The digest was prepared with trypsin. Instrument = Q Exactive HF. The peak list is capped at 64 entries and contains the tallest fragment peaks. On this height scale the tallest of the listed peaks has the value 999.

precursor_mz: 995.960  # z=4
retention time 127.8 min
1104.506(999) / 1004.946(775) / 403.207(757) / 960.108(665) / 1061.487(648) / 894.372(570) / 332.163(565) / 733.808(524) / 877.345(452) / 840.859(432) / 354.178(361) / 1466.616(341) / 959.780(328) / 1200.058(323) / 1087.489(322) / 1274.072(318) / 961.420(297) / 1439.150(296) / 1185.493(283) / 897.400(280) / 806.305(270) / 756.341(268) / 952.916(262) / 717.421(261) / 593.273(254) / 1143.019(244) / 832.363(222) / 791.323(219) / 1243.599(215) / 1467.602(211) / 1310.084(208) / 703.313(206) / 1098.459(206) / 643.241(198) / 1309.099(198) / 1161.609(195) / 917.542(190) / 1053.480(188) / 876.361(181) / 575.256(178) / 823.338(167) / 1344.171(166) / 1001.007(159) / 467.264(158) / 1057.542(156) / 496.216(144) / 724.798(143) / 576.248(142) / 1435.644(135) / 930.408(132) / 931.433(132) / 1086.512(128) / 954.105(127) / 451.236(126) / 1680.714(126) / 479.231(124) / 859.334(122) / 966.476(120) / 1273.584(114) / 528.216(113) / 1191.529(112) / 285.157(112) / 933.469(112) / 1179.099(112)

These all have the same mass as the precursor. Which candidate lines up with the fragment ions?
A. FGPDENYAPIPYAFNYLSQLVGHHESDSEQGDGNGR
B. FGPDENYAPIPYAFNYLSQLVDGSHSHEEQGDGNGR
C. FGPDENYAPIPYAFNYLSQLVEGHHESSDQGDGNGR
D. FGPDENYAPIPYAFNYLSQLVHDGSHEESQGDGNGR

Candidate B. Counting the matched b and y ions gives 22 for A, 25 for B, 21 for C and 21 for D.

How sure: almost certain
Ions assigned: y4 (403.21); y6 (575.26); y7 (703.31); y8 (832.36); y10 (1098.46); y11 (1185.49); y14 (1466.62); y14++ (733.81); y15++ (791.32); y16 (1680.71); y16++ (840.86); y17++ (897.40); y18++ (961.42); y19++ (1004.95); y20++ (1061.49); y21++ (1143.02); y22++ (1200.06); y23++ (1273.58); y24++ (1309.10); y26++ (1439.15); y26+++ (959.78); y29+++ (1053.48); b7 (823.34); b8 (894.37); b10 (1104.51); b13 (1435.64); y14-H2O++ (724.80); y18-NH3++ (952.92); y22-NH3++ (1191.53); b5-H2O (528.22); b6-NH3 (643.24); b7-NH3 (806.31); b8-H2O (876.36); b8-NH3 (877.35); b10-H2O (1086.51); b10-NH3 (1087.49); YAP internal (332.16); PYAF internal (479.23); PYAFN internal (593.27); PYAFNY internal (756.34); y26+++ 13C (960.11)